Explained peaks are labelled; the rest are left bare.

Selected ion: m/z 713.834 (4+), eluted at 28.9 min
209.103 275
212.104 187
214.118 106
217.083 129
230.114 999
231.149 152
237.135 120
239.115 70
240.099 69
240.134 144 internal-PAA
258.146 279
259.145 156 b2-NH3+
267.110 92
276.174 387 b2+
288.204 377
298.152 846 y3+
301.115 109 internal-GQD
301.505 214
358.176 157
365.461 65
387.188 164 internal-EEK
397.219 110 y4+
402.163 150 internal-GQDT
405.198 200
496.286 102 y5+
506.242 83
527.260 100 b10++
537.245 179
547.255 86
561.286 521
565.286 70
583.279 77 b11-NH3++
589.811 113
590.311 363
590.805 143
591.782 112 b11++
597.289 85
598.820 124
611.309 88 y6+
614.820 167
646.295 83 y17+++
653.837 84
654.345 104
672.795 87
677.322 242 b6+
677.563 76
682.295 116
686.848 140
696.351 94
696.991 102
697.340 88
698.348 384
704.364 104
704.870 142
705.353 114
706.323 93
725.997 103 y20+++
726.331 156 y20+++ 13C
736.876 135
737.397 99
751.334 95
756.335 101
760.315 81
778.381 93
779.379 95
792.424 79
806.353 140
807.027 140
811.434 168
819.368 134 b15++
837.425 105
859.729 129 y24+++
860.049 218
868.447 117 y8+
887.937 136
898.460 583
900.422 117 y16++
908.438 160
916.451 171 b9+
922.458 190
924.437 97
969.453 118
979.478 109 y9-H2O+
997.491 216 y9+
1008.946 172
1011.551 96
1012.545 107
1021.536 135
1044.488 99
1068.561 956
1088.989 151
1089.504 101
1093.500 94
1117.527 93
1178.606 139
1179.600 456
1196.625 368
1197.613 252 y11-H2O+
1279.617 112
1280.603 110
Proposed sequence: FKGQDTPAAHESAC[Carbamidomethyl]HFAEEKDVVHAA
Match confidence: 90%
Alternative assignments: -
PTMs: carbamidomethylation on C14
Formula: C123H182N36O41S
Calculated monoisotopic mass: 2851.2984 Da
Matched intensity: 25%
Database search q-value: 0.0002
Organism: Streptomyces peucetius
Observed mass: 2851.307 Da
Probable second peptide in the scan: TQQGLSLHGVEEK (2+, m/z 713.37): b2+ 230.114, y3+ 405.198, y5+ 561.286, y6+ 698.348, y7+ 811.434, y8+ 898.460, y9+ 1011.551, b10+ 1021.536, y11+ 1196.625

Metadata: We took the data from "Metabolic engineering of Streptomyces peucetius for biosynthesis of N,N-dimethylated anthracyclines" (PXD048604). Origin (species): Streptomyces peucetius subsp. caesius. Proteolysis was carried out with trypsin. The mass spectrometer used was Q Exactive HF, with HCD as the fragmentation method.